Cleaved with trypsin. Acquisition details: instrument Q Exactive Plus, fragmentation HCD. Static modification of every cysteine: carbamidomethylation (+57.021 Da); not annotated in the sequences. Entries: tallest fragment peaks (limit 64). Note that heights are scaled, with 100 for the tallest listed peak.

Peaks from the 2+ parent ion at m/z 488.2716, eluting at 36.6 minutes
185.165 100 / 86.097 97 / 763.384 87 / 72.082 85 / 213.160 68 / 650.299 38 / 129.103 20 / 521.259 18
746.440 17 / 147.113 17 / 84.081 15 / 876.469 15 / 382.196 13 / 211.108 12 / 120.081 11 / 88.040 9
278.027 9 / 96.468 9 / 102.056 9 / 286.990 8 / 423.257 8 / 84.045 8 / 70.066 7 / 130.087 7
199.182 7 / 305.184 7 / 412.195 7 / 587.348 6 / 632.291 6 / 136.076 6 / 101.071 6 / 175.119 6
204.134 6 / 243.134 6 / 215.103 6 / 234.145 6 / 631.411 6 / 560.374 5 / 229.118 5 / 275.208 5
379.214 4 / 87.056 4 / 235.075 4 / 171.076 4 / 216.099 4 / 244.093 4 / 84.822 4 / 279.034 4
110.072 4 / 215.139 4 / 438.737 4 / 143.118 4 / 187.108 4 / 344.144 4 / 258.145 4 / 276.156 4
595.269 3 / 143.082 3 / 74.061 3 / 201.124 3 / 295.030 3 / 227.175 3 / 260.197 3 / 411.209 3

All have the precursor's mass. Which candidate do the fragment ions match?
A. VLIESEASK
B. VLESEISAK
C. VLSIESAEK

A - VLIESEASK.

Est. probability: 0.99
Peak annotations: 72.082 immonium V; 84.045 immonium E-H2O; 84.081 immonium K-NH3; 86.097 immonium L/I; 102.056 immonium E; 129.103 y1-H2O; 130.087 y1-NH3; 147.113 y1; 185.165 a2; 199.182 int LI-CO; 213.160 b2; 215.139 int IE-CO; 227.175 int LI; 234.145 y2; 243.134 int IE; 305.184 y3; 382.196 y7++; 438.737 y8++; 521.259 y5; 632.291 y6-H2O; 650.299 y6; 763.384 y7; 876.469 y8